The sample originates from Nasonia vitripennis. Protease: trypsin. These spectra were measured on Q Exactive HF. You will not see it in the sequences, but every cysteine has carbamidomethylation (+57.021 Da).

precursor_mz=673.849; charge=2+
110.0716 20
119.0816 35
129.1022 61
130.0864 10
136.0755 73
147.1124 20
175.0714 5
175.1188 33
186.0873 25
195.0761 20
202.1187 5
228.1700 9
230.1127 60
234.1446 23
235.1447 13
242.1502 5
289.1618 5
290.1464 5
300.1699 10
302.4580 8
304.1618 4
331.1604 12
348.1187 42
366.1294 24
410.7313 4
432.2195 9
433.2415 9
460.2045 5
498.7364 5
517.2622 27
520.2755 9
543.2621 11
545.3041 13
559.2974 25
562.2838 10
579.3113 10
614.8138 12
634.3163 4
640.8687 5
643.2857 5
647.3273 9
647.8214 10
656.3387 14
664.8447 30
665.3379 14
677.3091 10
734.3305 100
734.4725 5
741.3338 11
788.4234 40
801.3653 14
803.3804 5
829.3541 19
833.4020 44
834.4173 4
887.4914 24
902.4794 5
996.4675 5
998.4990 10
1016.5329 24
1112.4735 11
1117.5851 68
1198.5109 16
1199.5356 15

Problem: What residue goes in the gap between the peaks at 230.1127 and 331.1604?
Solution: The observed gap, 101.0477, agrees with the residue mass of threonine (T), 101.0477.

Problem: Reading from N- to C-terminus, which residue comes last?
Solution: Arginine, i.e. R.

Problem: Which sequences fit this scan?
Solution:
* TQTEVDKLQER	0.99

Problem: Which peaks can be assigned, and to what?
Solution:
175.1188: y(1)
202.1187: a(2)
230.1127: b(2)
304.1618: y(2)
331.1604: b(3)
432.2195: y(3)
460.2045: b(4)
545.3041: y(4)
559.2974: y(9)^2+
614.8138: y(10)-17^2+
664.8447: precursor-18^2+
665.3379: precursor-17^2+
788.4234: y(6)
887.4914: y(7)
1016.5329: y(8)
1117.5851: y(9)